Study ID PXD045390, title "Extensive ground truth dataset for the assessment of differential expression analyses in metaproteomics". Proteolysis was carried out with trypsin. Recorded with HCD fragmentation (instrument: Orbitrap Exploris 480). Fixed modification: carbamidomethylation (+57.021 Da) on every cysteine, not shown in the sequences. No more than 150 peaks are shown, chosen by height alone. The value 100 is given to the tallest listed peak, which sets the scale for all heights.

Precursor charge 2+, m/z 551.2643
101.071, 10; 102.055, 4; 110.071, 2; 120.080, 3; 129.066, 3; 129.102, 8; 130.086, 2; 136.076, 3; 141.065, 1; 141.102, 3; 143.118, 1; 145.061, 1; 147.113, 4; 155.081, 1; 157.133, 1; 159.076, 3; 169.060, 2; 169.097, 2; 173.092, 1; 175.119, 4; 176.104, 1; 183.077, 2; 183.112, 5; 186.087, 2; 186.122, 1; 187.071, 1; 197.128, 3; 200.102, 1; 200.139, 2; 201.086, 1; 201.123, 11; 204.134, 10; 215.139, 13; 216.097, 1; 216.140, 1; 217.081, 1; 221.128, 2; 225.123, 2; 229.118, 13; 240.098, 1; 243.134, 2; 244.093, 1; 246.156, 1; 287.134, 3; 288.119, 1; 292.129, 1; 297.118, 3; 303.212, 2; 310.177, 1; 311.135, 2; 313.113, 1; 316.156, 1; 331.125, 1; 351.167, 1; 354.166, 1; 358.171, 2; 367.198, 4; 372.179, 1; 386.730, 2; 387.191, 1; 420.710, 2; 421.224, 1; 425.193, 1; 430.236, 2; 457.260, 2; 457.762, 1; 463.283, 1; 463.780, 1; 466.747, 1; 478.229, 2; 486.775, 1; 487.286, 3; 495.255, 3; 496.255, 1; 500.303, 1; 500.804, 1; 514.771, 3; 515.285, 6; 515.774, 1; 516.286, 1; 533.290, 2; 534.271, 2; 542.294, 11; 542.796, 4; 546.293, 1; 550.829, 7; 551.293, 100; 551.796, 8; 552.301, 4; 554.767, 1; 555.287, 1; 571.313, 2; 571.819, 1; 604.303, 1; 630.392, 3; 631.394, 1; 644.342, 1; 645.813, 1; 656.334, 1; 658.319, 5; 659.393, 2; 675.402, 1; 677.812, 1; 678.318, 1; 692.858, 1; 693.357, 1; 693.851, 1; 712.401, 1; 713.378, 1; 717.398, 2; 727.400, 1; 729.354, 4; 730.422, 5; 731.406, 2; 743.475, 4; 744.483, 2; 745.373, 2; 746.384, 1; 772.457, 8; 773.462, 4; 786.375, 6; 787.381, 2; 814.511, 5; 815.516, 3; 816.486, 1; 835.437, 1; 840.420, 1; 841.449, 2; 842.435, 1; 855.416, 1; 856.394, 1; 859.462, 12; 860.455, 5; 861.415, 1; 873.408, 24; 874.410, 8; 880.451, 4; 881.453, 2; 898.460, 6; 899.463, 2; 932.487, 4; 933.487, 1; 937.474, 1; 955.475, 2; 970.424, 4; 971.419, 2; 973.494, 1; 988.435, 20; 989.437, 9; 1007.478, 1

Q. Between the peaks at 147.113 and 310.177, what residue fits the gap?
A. The gap comes to 163.064. The residue that fits is tyrosine (Y), residue mass 163.063.

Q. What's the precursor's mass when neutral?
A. By the relation M = (m/z − 1.00728) × 2, M is 1100.514 Da.

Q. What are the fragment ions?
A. 147.11 y1 +K, 310.18 y2 +Y, 367.20 y3 +G, 495.26 y4 +Q, 658.32 y5 +Y, 729.35 y6 +A, 786.38 y7 +G, 873.41 y8 +S, 988.44 y9 +D, 229.12 b2 +ID, 129.10 y1-H2O, 130.09 y1-NH3, 478.23 y4-NH3, 970.42 y9-H2O, 201.12 a2, 216.10 int SGA, 292.13 int GAY, 331.13 int DSGA, 101.07 Q immonium, 136.08 Y immonium, 496.26 y4 iso1, 787.38 y7 iso1, 874.41 y8 iso1, 971.42 y9-H2O iso1, 989.44 y9 iso1

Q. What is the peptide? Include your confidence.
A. IDSGAYQGYK
Confidence: 95%
Competing matches: nothing close
Probably mixed in: TGQALDVIKR [z=2] - 159.08 b2, 175.12 y1, 287.13 b3, 303.21 y2, 358.17 b4, 630.39 y5, 743.48 y6, 814.51 y7